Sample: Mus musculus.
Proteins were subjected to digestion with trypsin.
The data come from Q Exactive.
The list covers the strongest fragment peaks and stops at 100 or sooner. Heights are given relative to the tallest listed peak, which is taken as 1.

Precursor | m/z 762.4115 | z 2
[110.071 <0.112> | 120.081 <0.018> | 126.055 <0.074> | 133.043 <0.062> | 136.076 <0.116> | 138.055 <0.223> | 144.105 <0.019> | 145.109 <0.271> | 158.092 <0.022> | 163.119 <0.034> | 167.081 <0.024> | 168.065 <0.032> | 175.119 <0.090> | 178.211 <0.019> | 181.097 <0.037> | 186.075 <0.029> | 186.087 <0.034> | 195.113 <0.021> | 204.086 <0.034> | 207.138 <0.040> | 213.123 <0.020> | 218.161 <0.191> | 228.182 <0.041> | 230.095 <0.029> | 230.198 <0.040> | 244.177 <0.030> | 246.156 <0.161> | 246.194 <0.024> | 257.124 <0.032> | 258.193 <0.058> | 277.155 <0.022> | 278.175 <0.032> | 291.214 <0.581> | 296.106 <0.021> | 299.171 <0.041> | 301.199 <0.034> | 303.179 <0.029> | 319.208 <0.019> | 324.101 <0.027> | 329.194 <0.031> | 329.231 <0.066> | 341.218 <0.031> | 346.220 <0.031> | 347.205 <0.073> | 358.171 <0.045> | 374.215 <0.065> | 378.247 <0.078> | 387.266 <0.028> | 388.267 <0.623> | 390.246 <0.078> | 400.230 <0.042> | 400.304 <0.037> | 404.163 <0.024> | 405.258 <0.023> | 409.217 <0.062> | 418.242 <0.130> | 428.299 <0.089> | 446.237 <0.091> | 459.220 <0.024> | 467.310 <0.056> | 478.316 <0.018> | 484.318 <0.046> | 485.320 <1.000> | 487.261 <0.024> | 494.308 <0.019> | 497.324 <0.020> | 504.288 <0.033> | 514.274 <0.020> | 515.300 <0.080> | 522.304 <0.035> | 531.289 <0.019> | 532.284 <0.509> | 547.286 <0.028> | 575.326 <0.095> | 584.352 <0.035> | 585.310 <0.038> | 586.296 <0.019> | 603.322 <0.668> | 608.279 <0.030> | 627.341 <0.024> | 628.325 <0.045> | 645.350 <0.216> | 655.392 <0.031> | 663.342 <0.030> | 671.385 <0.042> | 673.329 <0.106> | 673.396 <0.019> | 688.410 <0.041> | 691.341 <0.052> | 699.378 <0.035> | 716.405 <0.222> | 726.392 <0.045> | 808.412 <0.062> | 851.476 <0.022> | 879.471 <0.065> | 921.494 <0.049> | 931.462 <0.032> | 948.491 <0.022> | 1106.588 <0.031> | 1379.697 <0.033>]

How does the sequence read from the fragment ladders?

In neutral form, the 2+ precursor at m/z 762.4115 has a mass of 1522.808 Da.

y series, read from the C-terminus, starting from water plus a proton (19.018):
y1 291.214: +272.196 = K(+144.10)
y2 388.267: +97.053 = P
y3 485.320: +97.053 = P
y4 645.350: +160.030 = C(+57.02)
y5 808.412: +163.062 = Y
y6 921.494: +113.082 = L/I
y8 1106.588: +185.094 = tentatively A + N, or G + Q, order unknown
Remaining mass between the last y ion and MH+: 417.23 = tentatively C(+57.02) + L/I, or S + W, after taking off the terminal +144.10, order unknown

b ladder, read from the N-terminal end, beginning with a proton (1.007):
b1 246.156: +245.149 = T with the terminal +144.10
b2 347.205: +101.049 = T
b3 418.242: +71.037 = A
b4 532.284: +114.042 = N
b5 603.322: +71.038 = A
b6 716.405: +113.083 = L/I
b7 879.471: +163.066 = Y

The peptide assignment is [+144.1021]-TTANAIYC[+57.0215]PPK[+144.1021], for which the calculated mass is 1522.806 Da. The mass differences alone cannot distinguish L from I.

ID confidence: confident, 99%
Explained peaks: 133.043 -> imm C(cam); 136.076 -> imm Y; 145.109 -> tag ion; 158.092 -> int AN-28; 186.087 -> int AN; 195.113 -> int PP; 218.161 -> a1; 246.156 -> b1; 257.124 -> int ANA; 277.155 -> int IY; 291.214 -> y1; 296.106 -> int YC[+57.0215]-28; 299.171 -> int NAI; 319.208 -> a2; 324.101 -> int YC[+57.0215]; 329.194 -> b2-18; 347.205 -> b2; 358.171 -> int TANA; 388.267 -> y2; 390.246 -> a3; 400.230 -> b3-18; 418.242 -> b3; 467.310 -> y3-18; 485.320 -> y3; 504.288 -> a4; 514.274 -> b4-18; 532.284 -> b4; 575.326 -> a5; 585.310 -> b5-18; 586.296 -> b5-17; 603.322 -> b5; 627.341 -> y4-18; 628.325 -> y4-17; 645.350 -> y4; 688.410 -> a6; 699.378 -> b6-17; 716.405 -> b6; 808.412 -> y5; 851.476 -> a7; 879.471 -> b7; 921.494 -> y6; 1106.588 -> y8